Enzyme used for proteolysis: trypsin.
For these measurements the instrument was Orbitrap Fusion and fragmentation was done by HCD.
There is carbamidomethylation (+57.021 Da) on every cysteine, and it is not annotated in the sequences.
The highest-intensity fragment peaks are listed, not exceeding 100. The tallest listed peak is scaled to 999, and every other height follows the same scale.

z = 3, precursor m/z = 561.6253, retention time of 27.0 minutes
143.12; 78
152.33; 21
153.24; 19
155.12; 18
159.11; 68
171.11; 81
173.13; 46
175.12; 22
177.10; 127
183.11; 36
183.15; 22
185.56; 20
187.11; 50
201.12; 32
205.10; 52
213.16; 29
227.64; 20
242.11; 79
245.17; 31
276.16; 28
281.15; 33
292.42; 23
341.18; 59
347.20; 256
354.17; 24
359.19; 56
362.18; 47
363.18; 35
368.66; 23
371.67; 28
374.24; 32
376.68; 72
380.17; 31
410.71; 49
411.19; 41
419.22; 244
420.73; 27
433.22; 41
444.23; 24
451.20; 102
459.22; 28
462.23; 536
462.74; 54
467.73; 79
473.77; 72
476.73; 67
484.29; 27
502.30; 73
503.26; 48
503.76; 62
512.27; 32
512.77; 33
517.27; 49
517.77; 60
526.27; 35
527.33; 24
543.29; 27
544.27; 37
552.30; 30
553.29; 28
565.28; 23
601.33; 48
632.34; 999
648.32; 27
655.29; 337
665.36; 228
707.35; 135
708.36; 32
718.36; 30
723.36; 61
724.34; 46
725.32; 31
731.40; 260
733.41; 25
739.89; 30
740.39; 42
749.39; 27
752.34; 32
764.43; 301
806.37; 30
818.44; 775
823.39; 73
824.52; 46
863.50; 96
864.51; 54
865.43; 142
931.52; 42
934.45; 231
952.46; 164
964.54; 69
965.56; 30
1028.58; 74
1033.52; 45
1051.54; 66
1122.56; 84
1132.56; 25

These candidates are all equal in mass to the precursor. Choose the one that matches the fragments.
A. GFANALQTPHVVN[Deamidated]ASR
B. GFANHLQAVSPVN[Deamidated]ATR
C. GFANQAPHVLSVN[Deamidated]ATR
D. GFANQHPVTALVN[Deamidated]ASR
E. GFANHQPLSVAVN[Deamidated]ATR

E, that is, GFANHQPLSVAVN[Deamidated]ATR.

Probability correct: 99%
Interpreted peaks: {"143.12": "int. VA-CO", "159.11": "int. SV-CO", "171.11": "int. VA", "173.13": "int. LS-CO", "175.12": "y1", "177.10": "a2", "183.11": "int. LS-H2O", "187.11": "int. SV", "201.12": "int. LS", "205.10": "b2", "276.16": "y2", "281.15": "y5^2+", "347.20": "y3", "363.18": "int. HQP", "376.68": "b7^2+", "433.22": "b8^2+", "451.20": "int. ANHQ", "462.23": "y4", "467.73": "b9-H2O^2+", "476.73": "b9^2+", "517.27": "b10-H2O^2+", "517.77": "b10-H2O^2+ 13C", "526.27": "b10^2+", "543.29": "y5-H2O", "544.27": "y5-NH3", "632.34": "y6", "655.29": "b6", "731.40": "y7", "739.89": "y14^2+", "740.39": "y14^2+ 13C", "752.34": "b7", "818.44": "y8", "865.43": "b8", "931.52": "y9", "934.45": "b9-H2O", "952.46": "b9", "1028.58": "y10", "1033.52": "b10-H2O", "1051.54": "b10", "1122.56": "b11"}